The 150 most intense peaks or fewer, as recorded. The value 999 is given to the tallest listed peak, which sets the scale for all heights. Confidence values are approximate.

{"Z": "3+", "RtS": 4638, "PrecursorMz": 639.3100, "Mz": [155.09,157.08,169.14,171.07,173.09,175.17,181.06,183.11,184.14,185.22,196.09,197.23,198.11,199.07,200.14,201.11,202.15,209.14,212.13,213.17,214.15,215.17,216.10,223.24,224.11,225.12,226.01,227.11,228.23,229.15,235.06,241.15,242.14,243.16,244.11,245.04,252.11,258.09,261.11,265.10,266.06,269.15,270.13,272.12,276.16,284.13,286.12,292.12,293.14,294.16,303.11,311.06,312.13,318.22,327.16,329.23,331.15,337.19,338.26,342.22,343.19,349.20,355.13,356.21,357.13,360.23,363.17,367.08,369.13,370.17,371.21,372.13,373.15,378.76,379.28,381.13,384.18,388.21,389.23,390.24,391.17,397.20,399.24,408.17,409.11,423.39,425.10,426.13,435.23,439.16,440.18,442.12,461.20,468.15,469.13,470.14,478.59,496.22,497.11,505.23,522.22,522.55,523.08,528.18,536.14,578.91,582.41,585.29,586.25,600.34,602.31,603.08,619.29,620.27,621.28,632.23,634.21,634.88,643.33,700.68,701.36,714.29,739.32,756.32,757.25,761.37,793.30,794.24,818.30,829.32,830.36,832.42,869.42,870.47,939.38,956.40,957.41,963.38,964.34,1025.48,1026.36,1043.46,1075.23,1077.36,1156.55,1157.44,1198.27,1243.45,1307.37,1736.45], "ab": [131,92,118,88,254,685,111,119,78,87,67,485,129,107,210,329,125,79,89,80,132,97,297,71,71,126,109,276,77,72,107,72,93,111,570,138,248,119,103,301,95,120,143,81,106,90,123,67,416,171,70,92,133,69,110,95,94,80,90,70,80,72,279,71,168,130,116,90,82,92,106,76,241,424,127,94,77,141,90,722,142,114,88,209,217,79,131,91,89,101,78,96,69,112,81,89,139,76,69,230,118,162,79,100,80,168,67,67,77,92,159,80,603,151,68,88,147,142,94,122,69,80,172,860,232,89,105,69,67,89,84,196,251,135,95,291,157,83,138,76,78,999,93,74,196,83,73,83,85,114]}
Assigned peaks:
ion	m/z
y1	175.17
y2	303.11
y3	390.24
y4	505.23
y5	619.29
y6	756.32
y6^2	378.76
y7	869.42
y7^2	435.23
y8	956.40
y9	1043.46
y9^2	522.55
y10	1156.55
y10^2	578.91
y11^2	643.33
b2	225.12
b3	388.21
b5	632.23
y1-18	157.08
y2-17	286.12
y3-17	373.15
y6-17	739.32
y9-18	1025.48
y9-17	1026.36
b3-18	370.17
a2	197.23
a3	360.23
y3 iso1	391.17
y5 iso1	620.27
y6 iso1	757.25
y7 iso1	870.47
y8 iso1	957.41
y10 iso1	1157.44
Match: [-17.0265]-QIYEDQLSSLHNDSKR [99%]
Elemental formula: C81H126N24O30; Precursor mass error: +0.5 ppm; Share of listed intensity explained: 38%; Bond coverage: 13 of 15; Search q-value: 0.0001; Neutral mass: 1914.908 Da; Stretches of unproven order: Q1-I2, E4-D5

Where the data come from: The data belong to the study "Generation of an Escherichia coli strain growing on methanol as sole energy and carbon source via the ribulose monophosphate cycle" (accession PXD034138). Organism: Escherichia coli. Conditions of this sample: material: cells. Digestion was done with trypsin. Spectra from Orbitrap Fusion Lumos. MS2 resolution: low (0.5 m/z tolerance).